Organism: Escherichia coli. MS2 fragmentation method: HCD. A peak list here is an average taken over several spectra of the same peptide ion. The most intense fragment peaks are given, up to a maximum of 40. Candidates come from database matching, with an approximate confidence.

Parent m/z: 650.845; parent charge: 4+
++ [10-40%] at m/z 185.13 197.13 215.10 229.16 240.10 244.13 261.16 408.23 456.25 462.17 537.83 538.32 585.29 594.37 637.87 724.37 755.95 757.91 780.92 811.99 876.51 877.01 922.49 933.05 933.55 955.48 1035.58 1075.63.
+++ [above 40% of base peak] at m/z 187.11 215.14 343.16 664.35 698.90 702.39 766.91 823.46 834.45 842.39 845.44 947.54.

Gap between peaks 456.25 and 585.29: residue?
The spacing of 129.04 matches glutamate (E), whose residue mass is 129.04.

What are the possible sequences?
#1 DVQLEQELLEEAQKLGLGAQFGGK	firm, 99%

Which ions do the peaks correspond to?
a2 at 187.11, b2 at 215.10, y3-NH3 at 244.13, y3 at 261.16, b3 at 343.16, y4 at 408.23, b4 at 456.25, y11(2+) at 538.32, b5 at 585.29, y13(2+) at 637.87, y7 at 664.35, y14(2+) at 702.39, y15-H2O(2+) at 757.91, y15(2+) at 766.91, y16(2+) at 823.46, y9 at 834.45, b7 at 842.39, y10 at 947.54, b8 at 955.48, y11 at 1075.63

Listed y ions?
y3, y4, y7, y9, y10, y11, y13, y14, y15 and y16.

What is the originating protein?
Fumarate hydratase class I, anaerobic (fumB, P14407), residues 269 to 292.